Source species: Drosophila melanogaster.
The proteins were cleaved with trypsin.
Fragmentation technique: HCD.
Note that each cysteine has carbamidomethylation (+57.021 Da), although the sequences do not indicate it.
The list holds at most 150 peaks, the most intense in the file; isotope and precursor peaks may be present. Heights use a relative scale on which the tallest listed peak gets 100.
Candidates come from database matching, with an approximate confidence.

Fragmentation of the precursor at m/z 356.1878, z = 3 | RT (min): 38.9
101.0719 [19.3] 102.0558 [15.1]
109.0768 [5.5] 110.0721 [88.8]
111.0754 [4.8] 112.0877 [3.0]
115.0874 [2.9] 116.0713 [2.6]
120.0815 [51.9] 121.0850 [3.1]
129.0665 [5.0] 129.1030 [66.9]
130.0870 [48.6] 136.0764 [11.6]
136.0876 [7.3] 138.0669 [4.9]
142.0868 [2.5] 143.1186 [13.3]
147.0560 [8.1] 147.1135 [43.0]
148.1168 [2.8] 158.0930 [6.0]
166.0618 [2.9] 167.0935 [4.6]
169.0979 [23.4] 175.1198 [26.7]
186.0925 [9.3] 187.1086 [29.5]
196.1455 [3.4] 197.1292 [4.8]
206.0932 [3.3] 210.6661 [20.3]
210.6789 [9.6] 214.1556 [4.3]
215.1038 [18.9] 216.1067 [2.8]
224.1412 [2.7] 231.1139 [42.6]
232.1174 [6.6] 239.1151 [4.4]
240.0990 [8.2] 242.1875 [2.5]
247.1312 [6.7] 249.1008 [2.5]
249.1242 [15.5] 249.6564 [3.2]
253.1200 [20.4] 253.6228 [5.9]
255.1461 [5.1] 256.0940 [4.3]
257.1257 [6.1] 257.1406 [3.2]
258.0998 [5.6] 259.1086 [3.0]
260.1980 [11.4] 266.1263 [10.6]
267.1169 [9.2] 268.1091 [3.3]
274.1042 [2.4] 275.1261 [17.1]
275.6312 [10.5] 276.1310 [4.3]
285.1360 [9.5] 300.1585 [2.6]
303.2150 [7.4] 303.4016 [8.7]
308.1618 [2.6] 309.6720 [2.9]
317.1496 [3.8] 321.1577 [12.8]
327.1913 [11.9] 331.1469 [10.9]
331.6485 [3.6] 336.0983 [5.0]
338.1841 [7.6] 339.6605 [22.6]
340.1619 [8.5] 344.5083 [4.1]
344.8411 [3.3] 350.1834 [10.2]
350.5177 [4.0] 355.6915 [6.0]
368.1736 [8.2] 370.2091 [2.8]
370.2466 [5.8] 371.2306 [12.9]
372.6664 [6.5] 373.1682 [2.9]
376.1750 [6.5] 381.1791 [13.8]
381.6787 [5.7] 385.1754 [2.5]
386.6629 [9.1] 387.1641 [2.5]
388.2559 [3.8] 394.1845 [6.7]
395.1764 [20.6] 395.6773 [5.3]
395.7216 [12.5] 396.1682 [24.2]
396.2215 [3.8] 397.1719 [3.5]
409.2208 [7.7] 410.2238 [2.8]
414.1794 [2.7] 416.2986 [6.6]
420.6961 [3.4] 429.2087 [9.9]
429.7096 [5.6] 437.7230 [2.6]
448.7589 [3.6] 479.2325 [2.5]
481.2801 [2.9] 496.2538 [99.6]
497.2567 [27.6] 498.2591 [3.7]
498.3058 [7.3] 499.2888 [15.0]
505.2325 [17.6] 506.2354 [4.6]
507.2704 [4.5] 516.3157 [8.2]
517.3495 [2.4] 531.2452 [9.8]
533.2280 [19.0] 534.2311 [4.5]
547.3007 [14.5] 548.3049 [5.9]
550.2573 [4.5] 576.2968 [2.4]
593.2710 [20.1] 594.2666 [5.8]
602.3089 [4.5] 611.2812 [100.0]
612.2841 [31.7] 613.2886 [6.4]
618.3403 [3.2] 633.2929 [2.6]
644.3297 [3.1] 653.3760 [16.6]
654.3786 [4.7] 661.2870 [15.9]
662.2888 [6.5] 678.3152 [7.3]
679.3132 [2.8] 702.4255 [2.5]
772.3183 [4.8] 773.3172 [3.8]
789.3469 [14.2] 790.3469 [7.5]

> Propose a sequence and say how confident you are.
1. EFHHQQIK | 99%

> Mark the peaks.
101.0719 is Imm-Q, 102.0558 is a1, 110.0721 is Imm-H, 111.0754 is Imm-H 13C, 120.0815 is Imm-F, 121.0850 is Imm-F 13C, 129.1030 is y1-H2O, 130.0870 is y1-NH3, 147.1135 is y1, 148.1168 is y1 13C, 242.1875 is y2-H2O, 249.1242 is a2, 259.1086 is b2-H2O, 260.1980 is y2, 267.1169 is b4-H2O++, 327.1913 is y5++, 331.1469 is b5-H2O++, 331.6485 is b5-H2O++ 13C, 350.1834 is precursor-H2O+++, 350.5177 is precursor-H2O+++ 13C, 370.2091 is int QQI, 370.2466 is y3-H2O, 371.2306 is y3-NH3, 388.2559 is y3, 394.1845 is int HQQ, 395.1764 is b6-H2O++, 395.6773 is b6-H2O++ 13C, 395.7216 is y6++, 396.1682 is b3-H2O, 396.2215 is y6++ 13C, 397.1719 is b3-H2O 13C, 414.1794 is b3, 498.3058 is y4-H2O, 499.2888 is y4-NH3, 507.2704 is int HQQI, 516.3157 is y4, 531.2452 is int HHQQ, 533.2280 is b4-H2O, 534.2311 is b4-H2O 13C, 550.2573 is int FHHQ, 653.3760 is y5, 654.3786 is y5 13C, 661.2870 is b5-H2O, 662.2888 is b5-H2O 13C, 789.3469 is b6-H2O, 790.3469 is b6-H2O 13C

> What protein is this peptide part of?
ATP synthase F1 subunit epsilon (CG13551, Q8SYU1), residues 82 to 89; it is shared, with other genes numbering 1.

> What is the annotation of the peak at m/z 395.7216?
m/z 395.7216 corresponds to y6++, i.e. the last 6 residues (HHQQIK), charge 2+.

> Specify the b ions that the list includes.
b3.